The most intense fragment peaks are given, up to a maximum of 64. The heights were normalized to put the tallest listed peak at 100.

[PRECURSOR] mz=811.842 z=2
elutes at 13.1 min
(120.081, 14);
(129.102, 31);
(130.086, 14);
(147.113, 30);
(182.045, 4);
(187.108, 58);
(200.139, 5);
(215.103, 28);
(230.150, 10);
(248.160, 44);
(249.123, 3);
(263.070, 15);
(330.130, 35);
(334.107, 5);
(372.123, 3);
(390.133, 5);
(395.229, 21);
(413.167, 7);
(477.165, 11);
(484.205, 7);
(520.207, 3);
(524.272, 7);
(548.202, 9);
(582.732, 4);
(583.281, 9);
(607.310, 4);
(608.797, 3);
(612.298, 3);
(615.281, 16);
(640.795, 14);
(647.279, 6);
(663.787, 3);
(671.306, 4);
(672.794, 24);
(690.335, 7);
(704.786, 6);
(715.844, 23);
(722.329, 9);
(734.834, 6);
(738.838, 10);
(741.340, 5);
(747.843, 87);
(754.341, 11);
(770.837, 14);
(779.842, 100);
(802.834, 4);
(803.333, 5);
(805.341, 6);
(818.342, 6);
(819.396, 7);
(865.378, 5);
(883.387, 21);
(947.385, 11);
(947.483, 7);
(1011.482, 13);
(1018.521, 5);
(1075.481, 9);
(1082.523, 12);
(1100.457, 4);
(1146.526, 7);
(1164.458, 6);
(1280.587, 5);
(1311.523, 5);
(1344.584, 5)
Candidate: DVDM[+15.9949]AKEM[+15.9949]MEYTK
Probability: 95%
Modified residues: oxidation on M4 and oxidation on M8
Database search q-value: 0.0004
Protein: Flagellin (fla, L7VMT1)
Taxon: Thermoclostridium stercorarium
Residues whose order the peaks leave open: D1-V2, M9-Y11
Peak labels: y(1) +K (147.113), y(2) +T (248.160), y(5) +MEY (671.306), y(6) +M[+15.9949] (818.342), y(7) +E (947.385), y(8) +K (1075.481), y(9) +A (1146.526), y(10) 2+ +M[+15.9949] (647.279), b(2) +DV (215.103), b(3) +D (330.130), b(4) +M[+15.9949] (477.165), b(5) +A (548.202), b(7) +KE (805.341), y(1)-H2O (129.102), y(1)-NH3 (130.086), y(2)-H2O (230.150), y(6)-CH4SO (754.341), y(7)-CH4SO (883.387), y(8)-CH4SO (1011.482), y(9)-CH4SO (1082.523), y(10)-CH4SO 2+ (615.281), y(11)-CH4SO (1344.584), b(4)-CH4SO (413.167), b(5)-CH4SO (484.205), b(6)-CH4SO (612.298), b(7)-CH4SO (741.340), b(11)-CH4SO (1311.523), a(2) (187.108), a(5) (520.207), p-CH4SO 2+ (779.842), p-H2O 2+ (802.834), p-NH3 2+ (803.333), int(DM[+15.9949]A) (334.107)

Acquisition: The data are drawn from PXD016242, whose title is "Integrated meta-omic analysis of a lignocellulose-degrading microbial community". The peptides come from proteins digested with trypsin. Setup: Q Exactive, HCD.